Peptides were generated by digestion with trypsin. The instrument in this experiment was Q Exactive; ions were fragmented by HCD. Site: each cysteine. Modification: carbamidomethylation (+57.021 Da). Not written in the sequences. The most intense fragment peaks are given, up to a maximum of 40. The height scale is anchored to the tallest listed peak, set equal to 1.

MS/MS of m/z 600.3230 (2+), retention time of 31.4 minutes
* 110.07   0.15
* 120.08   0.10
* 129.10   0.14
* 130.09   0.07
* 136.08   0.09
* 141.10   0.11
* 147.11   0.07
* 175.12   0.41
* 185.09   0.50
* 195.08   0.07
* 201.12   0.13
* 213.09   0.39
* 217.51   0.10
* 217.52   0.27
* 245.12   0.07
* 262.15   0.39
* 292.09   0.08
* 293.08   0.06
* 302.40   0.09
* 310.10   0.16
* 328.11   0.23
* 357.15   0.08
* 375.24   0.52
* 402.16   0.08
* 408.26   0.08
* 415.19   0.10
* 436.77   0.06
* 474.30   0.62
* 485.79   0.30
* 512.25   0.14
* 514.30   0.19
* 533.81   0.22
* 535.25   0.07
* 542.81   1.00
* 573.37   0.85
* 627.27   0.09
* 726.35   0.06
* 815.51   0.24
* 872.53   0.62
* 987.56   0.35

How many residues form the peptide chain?
Residues: 10.

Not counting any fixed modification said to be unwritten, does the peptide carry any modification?
Yes, list a diglycine remnant of ubiquitin on K5.

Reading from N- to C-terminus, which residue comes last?
Arginine, R.

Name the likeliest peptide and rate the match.
1. DPDGK[GG]VVLSR	99%

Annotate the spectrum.
175.12 [y(1)], 262.15 [y(2)], 375.24 [y(3)], 474.30 [y(4)], 573.37 [y(5)], 815.51 [y(6)], 408.26 [y(6)++], 872.53 [y(7)], 436.77 [y(7)++], 987.56 [y(8)], 542.81 [y(9)++], 213.09 [b(2)], 328.11 [b(3)], 627.27 [b(5)], 726.35 [b(6)], 245.12 [y(2)-NH3], 533.81 [y(9)-H2O++], 195.08 [b(2)-H2O], 310.10 [b(3)-H2O], 185.09 [a(2)], 201.12 [internal-LS], 415.19 [internal-DGK[GG]], 512.25 [internal-PDGK[GG]]

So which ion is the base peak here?
The identity of the m/z 542.81 peak is y(9)++: the last 9 residues (PDGKVVLSR), charge 2+.